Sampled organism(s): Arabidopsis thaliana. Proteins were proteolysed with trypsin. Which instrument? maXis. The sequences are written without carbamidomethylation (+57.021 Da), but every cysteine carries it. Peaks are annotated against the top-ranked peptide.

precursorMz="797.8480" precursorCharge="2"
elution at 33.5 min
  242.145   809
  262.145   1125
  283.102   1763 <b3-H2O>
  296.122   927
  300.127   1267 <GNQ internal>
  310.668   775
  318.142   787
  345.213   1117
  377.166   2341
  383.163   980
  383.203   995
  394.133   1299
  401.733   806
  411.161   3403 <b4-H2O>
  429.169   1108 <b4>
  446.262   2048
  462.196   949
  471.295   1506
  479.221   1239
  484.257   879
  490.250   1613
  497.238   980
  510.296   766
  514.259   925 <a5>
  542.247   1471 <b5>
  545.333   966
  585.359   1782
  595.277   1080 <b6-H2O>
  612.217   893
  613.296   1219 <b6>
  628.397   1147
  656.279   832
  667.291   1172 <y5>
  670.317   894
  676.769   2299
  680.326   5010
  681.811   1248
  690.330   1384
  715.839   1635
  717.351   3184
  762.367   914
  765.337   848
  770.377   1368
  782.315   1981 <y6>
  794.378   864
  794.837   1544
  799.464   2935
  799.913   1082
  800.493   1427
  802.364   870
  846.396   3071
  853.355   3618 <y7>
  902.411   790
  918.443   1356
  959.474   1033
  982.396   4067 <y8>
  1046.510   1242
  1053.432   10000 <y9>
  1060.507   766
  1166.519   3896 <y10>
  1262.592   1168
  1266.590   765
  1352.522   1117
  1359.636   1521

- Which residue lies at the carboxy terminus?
  Lysine, symbol K.

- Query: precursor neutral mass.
  Result 1593.681 Da; calc: (m/z − 1.00728) × 2.

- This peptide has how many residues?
  14 residues.

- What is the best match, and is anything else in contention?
  EGNQLAEADEFEDK (0.99)

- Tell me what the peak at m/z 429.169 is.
  m/z 429.169 represents b4, namely the first 4 residues (EGNQ), charge 1+.

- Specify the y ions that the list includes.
  y5, y6, y7, y8, y9 and y10.

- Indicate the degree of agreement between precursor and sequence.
  Computed m/z 797.8470, giving +1.2 ppm error.